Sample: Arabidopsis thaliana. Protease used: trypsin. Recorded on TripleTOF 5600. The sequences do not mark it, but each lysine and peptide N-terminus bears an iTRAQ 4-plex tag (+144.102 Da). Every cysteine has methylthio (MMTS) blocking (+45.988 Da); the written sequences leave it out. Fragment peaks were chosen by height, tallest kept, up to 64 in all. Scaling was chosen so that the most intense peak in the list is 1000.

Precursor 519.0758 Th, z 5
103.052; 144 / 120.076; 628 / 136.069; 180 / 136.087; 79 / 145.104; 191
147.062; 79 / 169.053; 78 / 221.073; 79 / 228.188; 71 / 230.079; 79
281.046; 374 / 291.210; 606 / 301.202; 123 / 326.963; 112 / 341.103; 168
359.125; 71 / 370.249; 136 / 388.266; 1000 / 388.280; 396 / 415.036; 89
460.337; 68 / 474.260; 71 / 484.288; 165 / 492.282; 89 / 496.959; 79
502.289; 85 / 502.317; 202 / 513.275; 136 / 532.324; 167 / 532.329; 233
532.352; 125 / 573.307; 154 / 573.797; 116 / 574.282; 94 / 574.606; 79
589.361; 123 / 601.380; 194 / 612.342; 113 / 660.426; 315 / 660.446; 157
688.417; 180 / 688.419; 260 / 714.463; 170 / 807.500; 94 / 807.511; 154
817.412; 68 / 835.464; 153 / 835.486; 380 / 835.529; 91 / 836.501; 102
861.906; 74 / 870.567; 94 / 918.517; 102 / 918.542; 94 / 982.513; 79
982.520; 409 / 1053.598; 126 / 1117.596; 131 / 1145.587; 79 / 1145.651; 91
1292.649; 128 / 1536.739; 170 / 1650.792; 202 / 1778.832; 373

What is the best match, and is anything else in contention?
KDGVFM(ox)YFEDNAGVIVNPK
Conf.: 99%

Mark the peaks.
int DN 230.08, y1 291.21, y2 388.27, y3 502.32, b2 532.33, b7^2+ 573.31, b3 589.36, y4 601.38, a4 660.43, b4 688.42, y5 714.46, a5 807.50, b5 835.49, y7 870.57, b6 982.52, a7 1117.60, b7 1145.59, b8 1292.65, b10 1536.74, b11 1650.79, b13 1778.83

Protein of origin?
Large ribosomal subunit protein uL14x/uL14z/uL14y (RPL23A, P49690), residues 91 to 109 (other genes whose proteins hold it: 2).

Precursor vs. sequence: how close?
From the calculated m/z, 519.0766, an error of -1.6 ppm follows.

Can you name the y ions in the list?
y1, y2, y3, y4, y5 and y7.